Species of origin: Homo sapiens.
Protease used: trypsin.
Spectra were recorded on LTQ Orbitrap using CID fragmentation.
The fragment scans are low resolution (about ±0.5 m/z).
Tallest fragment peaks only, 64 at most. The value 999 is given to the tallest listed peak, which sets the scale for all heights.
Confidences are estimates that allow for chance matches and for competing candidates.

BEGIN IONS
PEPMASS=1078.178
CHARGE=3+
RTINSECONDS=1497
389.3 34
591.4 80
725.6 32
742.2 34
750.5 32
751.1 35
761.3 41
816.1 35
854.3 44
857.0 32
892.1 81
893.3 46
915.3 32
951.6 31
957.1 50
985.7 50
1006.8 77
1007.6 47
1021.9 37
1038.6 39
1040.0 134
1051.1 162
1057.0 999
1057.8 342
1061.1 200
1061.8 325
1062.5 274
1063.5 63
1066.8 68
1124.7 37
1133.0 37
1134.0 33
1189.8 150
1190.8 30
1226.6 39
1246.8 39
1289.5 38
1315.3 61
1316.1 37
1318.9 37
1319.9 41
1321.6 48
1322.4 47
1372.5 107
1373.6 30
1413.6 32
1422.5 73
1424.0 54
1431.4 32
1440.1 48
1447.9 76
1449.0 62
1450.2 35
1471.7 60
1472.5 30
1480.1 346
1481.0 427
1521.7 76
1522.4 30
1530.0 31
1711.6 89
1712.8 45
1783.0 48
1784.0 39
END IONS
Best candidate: DVM[Oxidation]QNHLLQMLC[Carbamidomethyl]LVAMEKPASTN[Deamidated]SDDVR, probability 85%
Cleavages seen: 12 of 27; Protein: Glucose-6-phosphate 1-dehydrogenase (G6PD, P11413); Protein positions: 258-285; Order not fixed by the main ion series: V2-Q4, L8-M10, L11-V14, M16-N23, S24-D25
Assigned peaks:
y3	389.3
y5	591.4
y14²⁺	761.3
b7	854.3
b15²⁺	892.1
y27³⁺	1040.0
y21²⁺	1189.8
b10	1226.6
y22²⁺	1246.8
y23²⁺	1315.3
y24²⁺	1372.5
b26²⁺	1480.1
y14	1521.7
b27²⁺	1530.0
b14	1711.6
b14 isotope	1712.8
b15	1783.0
b15 isotope	1784.0